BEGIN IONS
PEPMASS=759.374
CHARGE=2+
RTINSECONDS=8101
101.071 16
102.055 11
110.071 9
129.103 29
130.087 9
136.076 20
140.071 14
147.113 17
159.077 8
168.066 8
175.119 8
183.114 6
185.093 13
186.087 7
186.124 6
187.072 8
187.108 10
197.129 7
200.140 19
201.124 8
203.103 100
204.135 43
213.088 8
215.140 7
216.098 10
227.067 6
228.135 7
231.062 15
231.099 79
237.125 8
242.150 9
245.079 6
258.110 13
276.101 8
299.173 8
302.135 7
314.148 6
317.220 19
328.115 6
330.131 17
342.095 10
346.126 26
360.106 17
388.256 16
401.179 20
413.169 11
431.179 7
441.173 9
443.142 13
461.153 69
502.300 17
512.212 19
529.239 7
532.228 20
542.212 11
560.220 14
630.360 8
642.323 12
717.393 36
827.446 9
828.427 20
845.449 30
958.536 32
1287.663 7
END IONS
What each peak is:
Imm-Q 101.07
Imm-E 102.06
y1-H2O 129.10
y1-NH3 130.09
y1 147.11
NA internal 186.09
y2-H2O 186.12
y2-NH3 187.11
a2 203.10
y2 204.14
b2-H2O 213.09
QS internal 216.10
ED-H2O internal 227.07
DD internal 231.06
b2 231.10
IQ internal 242.15
ED internal 245.08
NAL internal 299.17
QNA internal 314.15
y3 317.22
b3-H2O 328.12
DDV internal 330.13
EDD-H2O internal 342.10
b3 346.13
EDD internal 360.11
y4 388.26
SQNA internal 401.18
b4-H2O 443.14
b4 461.15
y5 502.30
a5 532.23
b5-H2O 542.21
b5 560.22
y6 630.36
y7 717.39
y8-H2O 827.45
y8-NH3 828.43
y8 845.45
y9 958.54
y12 1287.66
Likeliest peptide: TEDDVIQSQNALGK (confident, 99%)
Modified residues: none; Elemental formula: C62H104N18O26; Intensity explained: 77%; Measured neutral mass: 1516.733 Da

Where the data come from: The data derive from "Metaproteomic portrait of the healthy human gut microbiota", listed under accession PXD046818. Re-analysis of ten public label-free fecal metaproteomics datasets from healthy adults across several countries, aiming to define core and variable gut microbial functions and taxon contributions to metabolic pathways. Results are rank-based or averaged across datasets because preparation and analytical methods differ. The sample: organism: human gut metagenome; material: feces; clinical group: healthy. Peptides were produced with trypsin as the protease. Fragmentation by HCD; spectra measured on orbitrap.